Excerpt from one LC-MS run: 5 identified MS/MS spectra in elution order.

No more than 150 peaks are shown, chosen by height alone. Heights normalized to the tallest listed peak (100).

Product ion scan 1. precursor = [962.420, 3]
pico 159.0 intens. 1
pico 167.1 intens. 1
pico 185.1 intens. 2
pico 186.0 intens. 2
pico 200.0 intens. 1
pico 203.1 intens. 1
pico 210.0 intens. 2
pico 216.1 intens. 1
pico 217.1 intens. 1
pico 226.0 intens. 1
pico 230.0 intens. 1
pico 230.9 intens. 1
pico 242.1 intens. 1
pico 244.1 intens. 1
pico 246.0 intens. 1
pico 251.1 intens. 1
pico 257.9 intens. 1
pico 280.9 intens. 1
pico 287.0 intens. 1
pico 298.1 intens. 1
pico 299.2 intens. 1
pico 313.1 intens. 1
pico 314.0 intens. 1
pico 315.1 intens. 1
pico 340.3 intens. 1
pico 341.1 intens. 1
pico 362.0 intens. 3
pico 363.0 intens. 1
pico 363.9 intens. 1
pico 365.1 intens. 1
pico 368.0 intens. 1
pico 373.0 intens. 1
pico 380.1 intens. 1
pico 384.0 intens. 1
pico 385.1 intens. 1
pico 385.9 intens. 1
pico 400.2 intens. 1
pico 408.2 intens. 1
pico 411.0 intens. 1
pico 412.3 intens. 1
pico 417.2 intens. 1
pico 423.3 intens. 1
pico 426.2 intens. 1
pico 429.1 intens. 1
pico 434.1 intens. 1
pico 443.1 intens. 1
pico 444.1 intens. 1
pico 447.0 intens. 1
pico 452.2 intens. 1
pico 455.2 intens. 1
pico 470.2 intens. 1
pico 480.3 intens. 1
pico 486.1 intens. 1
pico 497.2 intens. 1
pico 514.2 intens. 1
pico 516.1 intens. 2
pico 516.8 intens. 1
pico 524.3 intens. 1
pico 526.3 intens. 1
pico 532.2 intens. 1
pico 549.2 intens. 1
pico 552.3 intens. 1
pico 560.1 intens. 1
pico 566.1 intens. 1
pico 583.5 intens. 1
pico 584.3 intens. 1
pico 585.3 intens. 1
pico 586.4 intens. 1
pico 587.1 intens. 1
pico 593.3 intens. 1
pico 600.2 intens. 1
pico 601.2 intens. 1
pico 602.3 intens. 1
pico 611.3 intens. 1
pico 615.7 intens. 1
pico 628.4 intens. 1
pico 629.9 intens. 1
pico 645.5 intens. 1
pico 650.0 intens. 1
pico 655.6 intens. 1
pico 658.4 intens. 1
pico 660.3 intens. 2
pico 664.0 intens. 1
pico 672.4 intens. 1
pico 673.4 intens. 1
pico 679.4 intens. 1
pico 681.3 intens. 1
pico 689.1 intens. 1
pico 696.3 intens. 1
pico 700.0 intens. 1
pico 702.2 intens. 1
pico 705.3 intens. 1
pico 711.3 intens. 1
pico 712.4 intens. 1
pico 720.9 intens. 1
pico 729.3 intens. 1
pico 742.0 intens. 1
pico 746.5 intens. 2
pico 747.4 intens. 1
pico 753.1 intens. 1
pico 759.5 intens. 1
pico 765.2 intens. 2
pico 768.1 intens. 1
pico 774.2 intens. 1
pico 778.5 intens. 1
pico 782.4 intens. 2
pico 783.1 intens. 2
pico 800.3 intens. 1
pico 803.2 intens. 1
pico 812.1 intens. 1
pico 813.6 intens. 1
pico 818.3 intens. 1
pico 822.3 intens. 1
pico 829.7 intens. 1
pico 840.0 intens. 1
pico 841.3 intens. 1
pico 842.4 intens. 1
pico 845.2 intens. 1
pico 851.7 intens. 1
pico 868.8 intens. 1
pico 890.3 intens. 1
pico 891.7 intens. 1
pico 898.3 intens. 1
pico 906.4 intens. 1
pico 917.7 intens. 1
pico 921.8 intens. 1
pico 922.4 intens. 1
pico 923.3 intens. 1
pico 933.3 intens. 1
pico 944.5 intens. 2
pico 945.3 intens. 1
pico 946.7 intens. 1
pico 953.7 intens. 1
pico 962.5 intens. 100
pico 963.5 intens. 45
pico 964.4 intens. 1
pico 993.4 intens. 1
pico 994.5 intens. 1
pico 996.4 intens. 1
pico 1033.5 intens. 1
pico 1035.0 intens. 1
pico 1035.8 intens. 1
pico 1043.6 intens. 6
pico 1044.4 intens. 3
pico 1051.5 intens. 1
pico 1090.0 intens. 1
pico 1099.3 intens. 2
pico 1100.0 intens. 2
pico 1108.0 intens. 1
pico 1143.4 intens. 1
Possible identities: {"ANEQASAQPTDEHTSPDISIEDC[+57.0215]NGAK": 0.98}
PTMs: carbamidomethylation on C23
Chemical formula: C115H181N35O50S
Observed mass: 2884.238 Da
Order taken from the database: A1-E3, A7-Q8, P9-T10, D11-E12, H13-D17, I20-D22, C23-K27
Ion assignments: 549.2 y5; 906.4 y8; 993.4 y9; 822.3 y15++; 944.5 y17++; 1043.6 y19++; 315.1 b3; 443.1 b4; 514.2 b5; 601.2 b6; 800.3 b8; 890.3 b17++; 782.4 b8-H2O; 486.1 a5

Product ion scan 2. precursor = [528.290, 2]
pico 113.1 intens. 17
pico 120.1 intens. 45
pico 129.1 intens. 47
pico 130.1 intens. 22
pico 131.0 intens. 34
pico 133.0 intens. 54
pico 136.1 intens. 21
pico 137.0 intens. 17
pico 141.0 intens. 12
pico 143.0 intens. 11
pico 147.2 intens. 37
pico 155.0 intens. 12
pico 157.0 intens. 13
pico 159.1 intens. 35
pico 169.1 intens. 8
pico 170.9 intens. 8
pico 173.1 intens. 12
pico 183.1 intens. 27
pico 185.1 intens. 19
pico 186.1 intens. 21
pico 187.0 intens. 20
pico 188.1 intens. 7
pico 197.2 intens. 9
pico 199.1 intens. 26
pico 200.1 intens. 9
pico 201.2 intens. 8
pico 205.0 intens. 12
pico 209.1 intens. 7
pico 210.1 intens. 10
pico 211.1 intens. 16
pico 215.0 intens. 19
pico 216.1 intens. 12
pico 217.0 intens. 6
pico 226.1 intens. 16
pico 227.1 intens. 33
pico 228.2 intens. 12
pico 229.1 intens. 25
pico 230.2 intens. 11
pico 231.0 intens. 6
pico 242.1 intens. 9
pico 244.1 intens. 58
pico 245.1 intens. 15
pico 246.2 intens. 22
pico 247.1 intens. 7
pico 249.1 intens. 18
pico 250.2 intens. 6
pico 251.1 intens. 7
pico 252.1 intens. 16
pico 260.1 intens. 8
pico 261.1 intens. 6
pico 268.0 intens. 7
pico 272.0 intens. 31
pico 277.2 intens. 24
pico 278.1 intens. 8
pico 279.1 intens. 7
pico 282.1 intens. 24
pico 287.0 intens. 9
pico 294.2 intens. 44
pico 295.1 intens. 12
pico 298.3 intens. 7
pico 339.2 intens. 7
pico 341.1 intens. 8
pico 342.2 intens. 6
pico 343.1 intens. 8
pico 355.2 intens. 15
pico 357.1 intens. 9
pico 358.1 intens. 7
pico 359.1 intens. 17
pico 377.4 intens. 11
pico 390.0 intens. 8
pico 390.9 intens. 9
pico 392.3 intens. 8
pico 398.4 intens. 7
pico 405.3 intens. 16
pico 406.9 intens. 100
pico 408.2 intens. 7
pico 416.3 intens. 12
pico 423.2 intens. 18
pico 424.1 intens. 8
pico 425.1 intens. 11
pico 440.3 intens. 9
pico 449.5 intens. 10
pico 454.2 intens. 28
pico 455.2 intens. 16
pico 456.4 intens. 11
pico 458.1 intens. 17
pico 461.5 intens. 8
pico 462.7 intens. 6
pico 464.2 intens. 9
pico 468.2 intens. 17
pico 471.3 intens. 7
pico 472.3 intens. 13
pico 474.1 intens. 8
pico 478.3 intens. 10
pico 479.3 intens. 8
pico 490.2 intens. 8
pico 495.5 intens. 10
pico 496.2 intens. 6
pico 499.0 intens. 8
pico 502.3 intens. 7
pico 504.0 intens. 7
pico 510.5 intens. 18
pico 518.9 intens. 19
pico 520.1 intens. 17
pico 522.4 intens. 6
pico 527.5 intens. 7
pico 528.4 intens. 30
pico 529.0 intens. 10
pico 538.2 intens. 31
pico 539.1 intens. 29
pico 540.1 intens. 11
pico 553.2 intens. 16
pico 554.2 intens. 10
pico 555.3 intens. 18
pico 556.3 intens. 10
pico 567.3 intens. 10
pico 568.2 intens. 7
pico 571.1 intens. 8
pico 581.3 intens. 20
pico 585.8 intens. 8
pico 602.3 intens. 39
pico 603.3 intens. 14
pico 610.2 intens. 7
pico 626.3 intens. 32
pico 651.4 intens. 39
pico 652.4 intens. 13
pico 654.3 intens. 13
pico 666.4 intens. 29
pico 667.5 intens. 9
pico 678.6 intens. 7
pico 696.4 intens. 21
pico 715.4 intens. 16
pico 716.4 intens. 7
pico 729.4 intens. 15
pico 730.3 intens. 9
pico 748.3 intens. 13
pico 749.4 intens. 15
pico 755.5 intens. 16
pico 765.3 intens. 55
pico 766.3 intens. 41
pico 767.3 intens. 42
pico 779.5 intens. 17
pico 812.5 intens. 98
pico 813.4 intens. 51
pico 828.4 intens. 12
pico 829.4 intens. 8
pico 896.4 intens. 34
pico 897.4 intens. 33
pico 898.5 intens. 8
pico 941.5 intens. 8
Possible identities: {"DQPLGADIVK": 0.99}
PTMs: none
Chemical formula: C46H78N12O16
Observed mass: 1054.565 Da
Order taken from the database: D1-Q2, G5-A6
Ion assignments: 147.2 y1; 246.2 y2; 359.1 y3; 474.1 y4; 602.3 y6; 715.4 y7; 812.5 y8; 406.9 y8++; 244.1 b2; 341.1 b3; 454.2 b4; 129.1 y1-H2O; 226.1 b2-H2O; 227.1 b2-NH3; 603.3 y6 iso1; 716.4 y7 iso1; 813.4 y8 iso1

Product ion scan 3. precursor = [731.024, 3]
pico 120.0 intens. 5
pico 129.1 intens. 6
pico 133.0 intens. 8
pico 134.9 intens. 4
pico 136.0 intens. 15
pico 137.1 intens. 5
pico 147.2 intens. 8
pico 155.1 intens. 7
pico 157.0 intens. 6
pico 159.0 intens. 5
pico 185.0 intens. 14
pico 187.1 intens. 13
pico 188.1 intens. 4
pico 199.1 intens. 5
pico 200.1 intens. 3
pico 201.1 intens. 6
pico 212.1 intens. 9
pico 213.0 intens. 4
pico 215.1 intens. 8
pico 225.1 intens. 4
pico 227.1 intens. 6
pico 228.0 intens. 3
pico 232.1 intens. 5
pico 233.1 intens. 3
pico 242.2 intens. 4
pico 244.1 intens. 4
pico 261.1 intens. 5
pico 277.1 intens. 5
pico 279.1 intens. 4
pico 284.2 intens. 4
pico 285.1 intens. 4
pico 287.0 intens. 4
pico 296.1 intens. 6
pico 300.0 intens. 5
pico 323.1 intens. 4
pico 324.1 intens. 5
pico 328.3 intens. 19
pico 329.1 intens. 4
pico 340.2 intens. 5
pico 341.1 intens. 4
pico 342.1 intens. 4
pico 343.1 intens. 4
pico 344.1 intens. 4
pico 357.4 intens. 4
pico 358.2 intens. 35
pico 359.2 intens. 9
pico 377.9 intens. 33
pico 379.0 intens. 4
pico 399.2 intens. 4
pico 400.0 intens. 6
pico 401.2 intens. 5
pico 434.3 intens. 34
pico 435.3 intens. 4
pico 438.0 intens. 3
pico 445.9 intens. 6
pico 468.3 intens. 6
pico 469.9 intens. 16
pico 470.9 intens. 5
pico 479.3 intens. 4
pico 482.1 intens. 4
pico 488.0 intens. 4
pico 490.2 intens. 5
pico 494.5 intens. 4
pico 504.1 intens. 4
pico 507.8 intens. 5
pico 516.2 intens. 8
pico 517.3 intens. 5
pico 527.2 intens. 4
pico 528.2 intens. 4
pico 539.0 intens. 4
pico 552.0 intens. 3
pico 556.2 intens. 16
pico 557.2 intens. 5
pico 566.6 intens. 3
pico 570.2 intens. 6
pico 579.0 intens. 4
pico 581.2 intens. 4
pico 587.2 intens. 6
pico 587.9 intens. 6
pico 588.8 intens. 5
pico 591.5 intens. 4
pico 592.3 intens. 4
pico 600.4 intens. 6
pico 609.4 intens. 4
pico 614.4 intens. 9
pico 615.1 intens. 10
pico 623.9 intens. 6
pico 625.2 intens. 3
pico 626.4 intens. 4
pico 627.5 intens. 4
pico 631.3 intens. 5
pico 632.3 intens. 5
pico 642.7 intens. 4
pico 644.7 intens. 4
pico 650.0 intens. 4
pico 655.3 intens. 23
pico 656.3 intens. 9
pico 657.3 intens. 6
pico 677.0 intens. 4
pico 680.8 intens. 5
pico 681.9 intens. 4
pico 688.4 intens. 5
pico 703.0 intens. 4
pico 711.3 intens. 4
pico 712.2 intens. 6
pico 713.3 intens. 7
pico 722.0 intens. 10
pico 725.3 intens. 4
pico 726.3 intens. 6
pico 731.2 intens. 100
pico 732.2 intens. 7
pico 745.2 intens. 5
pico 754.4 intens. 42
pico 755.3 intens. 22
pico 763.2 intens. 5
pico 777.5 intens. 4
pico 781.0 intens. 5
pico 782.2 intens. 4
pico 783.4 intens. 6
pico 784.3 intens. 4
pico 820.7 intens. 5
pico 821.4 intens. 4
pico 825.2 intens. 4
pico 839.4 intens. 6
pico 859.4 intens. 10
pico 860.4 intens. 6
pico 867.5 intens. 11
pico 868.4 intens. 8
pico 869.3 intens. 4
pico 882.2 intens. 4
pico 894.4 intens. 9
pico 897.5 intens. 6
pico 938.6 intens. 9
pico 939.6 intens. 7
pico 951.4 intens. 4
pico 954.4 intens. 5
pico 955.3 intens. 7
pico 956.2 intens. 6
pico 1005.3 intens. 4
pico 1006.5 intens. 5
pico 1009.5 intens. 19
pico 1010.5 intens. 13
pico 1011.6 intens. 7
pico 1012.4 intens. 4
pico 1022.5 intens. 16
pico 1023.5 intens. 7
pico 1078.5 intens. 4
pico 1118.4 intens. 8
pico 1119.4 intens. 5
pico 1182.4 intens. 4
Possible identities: {"RGDNIVVLAAC[+57.0215]YNNDGTPNK": 0.99}
PTMs: carbamidomethylation on C11
Chemical formula: C91H147N29O32S
Observed mass: 2190.050 Da
Order taken from the database: R1-I5, G16-T17
Ion assignments: 147.2 y1; 261.1 y2; 358.2 y3; 516.2 y5; 631.3 y6; 745.2 y7; 859.4 y8; 1022.5 y9; 1182.4 y10; 556.2 b5; 655.3 b6; 328.3 b6++; 754.4 b7; 377.9 b7++; 867.5 b8; 434.3 b8++; 938.6 b9; 469.9 b9++; 781.0 b14++; 340.2 y3-H2O; 136.0 imm. Y; 359.2 y3 iso1; 557.2 b5 iso1; 656.3 b6 iso1; 755.3 b7 iso1; 860.4 y8 iso1; 868.4 b8 iso1; 939.6 b9 iso1; 1023.5 y9 iso1

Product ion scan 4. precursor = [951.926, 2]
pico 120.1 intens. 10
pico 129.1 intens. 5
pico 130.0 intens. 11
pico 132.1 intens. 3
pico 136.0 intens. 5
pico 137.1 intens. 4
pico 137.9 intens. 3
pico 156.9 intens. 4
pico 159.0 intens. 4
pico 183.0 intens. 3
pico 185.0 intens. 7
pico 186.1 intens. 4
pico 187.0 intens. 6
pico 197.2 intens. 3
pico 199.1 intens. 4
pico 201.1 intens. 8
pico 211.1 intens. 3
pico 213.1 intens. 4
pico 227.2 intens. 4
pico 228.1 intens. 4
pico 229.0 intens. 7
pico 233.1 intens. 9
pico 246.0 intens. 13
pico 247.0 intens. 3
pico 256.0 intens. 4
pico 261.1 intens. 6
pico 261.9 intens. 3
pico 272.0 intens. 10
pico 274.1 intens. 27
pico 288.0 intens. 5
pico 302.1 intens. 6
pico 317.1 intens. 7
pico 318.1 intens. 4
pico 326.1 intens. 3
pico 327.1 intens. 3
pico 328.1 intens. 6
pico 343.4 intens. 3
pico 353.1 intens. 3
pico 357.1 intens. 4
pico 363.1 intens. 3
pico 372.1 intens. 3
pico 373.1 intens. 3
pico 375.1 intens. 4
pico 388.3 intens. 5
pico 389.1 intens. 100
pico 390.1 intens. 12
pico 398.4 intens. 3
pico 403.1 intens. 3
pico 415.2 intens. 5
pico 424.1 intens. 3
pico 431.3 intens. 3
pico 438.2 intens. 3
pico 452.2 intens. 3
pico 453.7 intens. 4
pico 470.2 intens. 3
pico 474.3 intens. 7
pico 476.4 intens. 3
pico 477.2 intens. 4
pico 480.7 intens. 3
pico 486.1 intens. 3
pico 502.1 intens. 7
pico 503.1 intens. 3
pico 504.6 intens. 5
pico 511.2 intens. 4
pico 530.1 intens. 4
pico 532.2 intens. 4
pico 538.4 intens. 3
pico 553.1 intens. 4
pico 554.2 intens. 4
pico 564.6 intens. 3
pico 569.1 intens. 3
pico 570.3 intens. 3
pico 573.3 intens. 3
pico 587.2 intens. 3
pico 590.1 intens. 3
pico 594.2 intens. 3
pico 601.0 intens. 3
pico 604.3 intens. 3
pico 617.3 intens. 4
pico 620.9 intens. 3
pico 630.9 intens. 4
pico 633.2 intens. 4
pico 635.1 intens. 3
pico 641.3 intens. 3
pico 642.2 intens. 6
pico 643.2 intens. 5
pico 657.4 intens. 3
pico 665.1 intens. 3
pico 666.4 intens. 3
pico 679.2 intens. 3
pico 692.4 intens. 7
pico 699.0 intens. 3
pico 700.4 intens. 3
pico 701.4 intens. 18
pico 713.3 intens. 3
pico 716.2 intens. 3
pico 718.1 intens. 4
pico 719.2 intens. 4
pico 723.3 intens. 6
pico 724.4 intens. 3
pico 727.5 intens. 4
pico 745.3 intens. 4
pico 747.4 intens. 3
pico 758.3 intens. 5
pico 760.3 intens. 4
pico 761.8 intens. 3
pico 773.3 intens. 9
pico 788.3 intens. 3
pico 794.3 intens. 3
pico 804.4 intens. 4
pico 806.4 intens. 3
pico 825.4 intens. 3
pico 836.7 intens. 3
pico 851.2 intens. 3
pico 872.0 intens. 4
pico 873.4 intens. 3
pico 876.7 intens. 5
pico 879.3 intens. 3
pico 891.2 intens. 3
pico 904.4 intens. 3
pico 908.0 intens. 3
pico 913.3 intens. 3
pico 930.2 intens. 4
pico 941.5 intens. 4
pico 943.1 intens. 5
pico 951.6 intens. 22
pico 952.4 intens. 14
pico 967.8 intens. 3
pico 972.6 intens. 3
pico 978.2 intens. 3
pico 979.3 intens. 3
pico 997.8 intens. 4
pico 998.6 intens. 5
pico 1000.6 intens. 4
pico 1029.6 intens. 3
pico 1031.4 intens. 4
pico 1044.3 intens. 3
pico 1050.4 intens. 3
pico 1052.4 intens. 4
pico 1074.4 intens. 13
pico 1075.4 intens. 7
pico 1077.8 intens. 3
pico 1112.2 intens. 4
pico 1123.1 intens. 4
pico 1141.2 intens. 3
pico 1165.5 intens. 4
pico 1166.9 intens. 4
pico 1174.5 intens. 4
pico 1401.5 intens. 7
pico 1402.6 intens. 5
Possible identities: {"SWDIPMVSDVMMSYNK": 0.99}
PTMs: none
Chemical formula: C83H127N19O26S3
Observed mass: 1901.837 Da
Order taken from the database: S1-W2, P5-V7, S8-D9, N15-K16
Ion assignments: 261.1 y2; 424.1 y3; 511.2 y4; 642.2 y5; 773.3 y6; 1074.4 y9; 1401.5 y12; 701.4 y12++; 274.1 b2; 389.1 b3; 1031.4 b9; 129.1 y1-H2O; 130.0 y1-NH3; 246.0 a2; 136.0 imm. Y; 159.0 imm. W; 390.1 b3 iso1; 1075.4 y9 iso1; 1402.6 y12 iso1

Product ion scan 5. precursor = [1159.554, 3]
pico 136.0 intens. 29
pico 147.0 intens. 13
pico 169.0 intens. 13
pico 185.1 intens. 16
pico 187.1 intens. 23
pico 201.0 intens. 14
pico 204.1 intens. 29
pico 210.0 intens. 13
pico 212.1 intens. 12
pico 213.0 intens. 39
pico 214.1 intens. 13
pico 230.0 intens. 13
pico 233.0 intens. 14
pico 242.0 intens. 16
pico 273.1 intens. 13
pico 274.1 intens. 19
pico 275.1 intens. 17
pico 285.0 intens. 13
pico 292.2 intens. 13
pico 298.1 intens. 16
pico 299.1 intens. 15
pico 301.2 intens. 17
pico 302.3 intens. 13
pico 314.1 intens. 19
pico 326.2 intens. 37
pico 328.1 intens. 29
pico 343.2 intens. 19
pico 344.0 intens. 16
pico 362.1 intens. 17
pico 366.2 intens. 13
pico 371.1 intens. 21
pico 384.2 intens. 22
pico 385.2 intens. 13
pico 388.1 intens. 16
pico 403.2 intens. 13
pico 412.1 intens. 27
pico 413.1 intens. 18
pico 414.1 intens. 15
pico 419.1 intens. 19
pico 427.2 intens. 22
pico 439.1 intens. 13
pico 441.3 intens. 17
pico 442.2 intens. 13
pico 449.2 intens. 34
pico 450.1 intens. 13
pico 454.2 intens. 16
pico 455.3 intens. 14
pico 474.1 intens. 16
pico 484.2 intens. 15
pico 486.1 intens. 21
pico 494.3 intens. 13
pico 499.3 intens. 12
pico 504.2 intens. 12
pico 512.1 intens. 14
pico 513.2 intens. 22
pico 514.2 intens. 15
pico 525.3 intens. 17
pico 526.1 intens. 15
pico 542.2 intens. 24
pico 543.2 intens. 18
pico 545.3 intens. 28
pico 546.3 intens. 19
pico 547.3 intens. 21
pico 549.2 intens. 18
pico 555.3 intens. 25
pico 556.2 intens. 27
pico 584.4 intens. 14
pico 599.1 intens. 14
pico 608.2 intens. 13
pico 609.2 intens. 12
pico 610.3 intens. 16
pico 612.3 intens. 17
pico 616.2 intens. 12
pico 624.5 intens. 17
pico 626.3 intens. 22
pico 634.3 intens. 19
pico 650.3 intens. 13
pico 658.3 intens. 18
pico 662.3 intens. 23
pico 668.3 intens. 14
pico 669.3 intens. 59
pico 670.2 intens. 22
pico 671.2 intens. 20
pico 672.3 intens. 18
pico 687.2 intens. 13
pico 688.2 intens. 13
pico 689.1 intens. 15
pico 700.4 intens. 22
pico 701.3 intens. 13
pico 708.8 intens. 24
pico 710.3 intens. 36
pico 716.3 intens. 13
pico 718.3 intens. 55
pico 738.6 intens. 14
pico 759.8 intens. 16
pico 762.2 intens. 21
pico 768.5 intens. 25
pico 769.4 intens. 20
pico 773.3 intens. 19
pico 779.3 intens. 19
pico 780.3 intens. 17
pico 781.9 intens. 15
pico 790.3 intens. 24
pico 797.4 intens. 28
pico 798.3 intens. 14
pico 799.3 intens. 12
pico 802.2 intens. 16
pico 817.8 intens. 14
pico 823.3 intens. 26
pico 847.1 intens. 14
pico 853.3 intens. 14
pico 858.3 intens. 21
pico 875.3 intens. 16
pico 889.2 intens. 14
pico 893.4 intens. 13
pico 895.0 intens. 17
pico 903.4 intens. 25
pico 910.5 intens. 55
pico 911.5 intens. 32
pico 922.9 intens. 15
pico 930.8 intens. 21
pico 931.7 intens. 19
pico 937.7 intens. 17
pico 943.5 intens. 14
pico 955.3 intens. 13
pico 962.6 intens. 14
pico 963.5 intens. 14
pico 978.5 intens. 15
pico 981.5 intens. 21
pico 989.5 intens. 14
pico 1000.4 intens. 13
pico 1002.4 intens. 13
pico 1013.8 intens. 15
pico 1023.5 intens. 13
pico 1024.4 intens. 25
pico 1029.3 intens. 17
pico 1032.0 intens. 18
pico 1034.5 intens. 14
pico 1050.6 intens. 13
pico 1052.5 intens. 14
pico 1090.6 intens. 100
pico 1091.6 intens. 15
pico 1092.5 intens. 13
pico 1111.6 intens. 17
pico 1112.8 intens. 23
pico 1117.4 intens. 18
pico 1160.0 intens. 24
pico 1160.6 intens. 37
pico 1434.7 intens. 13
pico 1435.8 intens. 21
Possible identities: {"EYQTNC[+57.0215]LASYISADPDITPSNLILQGYSGTGK": 0.90}
PTMs: carbamidomethylation on C6
Chemical formula: C151H234N38O54S
Observed mass: 3475.640 Da
Order taken from the database: E1-T18, P19-L22, G29-T30, G31-K32
Ion assignments: 204.1 y2; 362.1 y4; 449.2 y5; 612.3 y6; 669.3 y7; 797.4 y8; 910.5 y9; 1023.5 y10; 1434.7 y14; 718.3 y14++; 187.1 y2-NH3; 893.4 y9-NH3; 504.2 b4-H2O; 136.0 imm. Y; 450.1 y5 iso1; 670.2 y7 iso1; 798.3 y8 iso1; 911.5 y9 iso1

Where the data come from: Biological source: Saccharomyces cerevisiae. Sample conditions: material: chromatin fraction. The digest was prepared with trypsin. Spectra were acquired by HCD fragmentation; the instrument was Orbitrap Fusion. Expect fragment mass errors of up to 0.5 m/z.